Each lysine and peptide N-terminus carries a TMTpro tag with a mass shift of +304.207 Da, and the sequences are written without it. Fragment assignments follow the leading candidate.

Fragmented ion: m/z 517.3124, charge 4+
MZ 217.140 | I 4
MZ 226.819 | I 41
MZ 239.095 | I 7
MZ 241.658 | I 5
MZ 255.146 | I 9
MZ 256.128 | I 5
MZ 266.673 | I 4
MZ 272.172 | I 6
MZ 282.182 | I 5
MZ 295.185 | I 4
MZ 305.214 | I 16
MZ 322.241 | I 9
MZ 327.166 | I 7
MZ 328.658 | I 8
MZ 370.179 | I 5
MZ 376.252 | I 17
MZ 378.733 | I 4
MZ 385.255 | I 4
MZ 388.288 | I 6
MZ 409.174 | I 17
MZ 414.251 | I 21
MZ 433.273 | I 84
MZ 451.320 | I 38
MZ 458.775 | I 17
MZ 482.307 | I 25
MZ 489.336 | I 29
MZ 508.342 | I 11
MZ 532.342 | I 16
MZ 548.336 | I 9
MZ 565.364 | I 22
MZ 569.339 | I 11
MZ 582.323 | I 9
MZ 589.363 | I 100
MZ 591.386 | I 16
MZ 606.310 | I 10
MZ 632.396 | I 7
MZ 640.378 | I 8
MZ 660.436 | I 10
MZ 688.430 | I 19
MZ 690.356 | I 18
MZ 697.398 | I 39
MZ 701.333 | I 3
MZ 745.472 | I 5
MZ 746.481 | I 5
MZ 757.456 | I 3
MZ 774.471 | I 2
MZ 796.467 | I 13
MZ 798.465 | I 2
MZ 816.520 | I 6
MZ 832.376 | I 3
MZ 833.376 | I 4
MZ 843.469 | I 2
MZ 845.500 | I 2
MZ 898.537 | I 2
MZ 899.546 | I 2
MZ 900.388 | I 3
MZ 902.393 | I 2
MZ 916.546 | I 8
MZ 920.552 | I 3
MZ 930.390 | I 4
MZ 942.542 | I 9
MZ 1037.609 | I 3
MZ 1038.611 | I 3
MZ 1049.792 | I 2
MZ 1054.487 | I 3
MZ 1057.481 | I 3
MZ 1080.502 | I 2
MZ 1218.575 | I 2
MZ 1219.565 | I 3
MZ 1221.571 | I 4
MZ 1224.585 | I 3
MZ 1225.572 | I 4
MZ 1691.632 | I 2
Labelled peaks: 272.172 = y2 +PR; 385.255 = y3 +L; 482.307 = y4 +P; 241.658 = y4(2+); 569.339 = y5 +S; 640.378 = y6 +A; 697.398 = y7 +G; 796.467 = y8 +V; 1037.609 = y11 +AAV; 376.252 = b1 +A; 489.336 = b2 +L; 774.471 = b5 +TPS; 845.500 = b6 +A; 916.546 = b7 +A; 255.146 = y2-NH3; 898.537 = b7-H2O; 256.128 = int PSA; 327.166 = int PSAA; 305.214 = tag ion; 899.546 = b7-H2O 13C; 1038.611 = y11 13C
First choice: ALTPSAALAAVVGASPLPR - 0.99
PTMs: only the fixed ones; Explained intensity: 27%; Cleavages seen: 13 of 18; From protein: DM2 domain-containing protein (Bd1337, Q6MNC2); Protein positions: 67-85; Precursor neutral mass: 2065.220 Da

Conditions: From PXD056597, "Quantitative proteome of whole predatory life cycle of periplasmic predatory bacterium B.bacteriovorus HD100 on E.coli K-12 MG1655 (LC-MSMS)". The sample was sourced from Bdellovibrio bacteriovorus HD100. Recorded for this sample: strain: HD100 and K-12 MG1655; material: cell pellet; genotype: wild type; medium: Ca/HEPES buffer. The peptides come from proteins digested with trypsin. Acquisition instrument: Orbitrap Fusion Lumos.